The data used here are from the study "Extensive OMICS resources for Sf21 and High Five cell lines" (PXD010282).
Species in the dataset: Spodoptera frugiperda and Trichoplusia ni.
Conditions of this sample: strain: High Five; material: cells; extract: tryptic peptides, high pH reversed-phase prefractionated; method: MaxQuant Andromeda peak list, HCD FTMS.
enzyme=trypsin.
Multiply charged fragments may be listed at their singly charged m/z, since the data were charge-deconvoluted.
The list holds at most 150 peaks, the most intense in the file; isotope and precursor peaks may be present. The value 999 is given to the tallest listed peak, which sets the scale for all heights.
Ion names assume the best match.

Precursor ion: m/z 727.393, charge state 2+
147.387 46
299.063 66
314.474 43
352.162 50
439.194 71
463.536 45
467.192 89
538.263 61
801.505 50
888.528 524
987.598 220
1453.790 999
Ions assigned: 352.16: int. DHV; 439.19: a4; 467.19: b4; 801.51: y7; 888.53: y8; 987.60: y9
Call: VDDHVSLNTGLRK - fairly high
Mods: none
Share of listed intensity explained: 44%
Backbone bonds with an ion: 3 of 12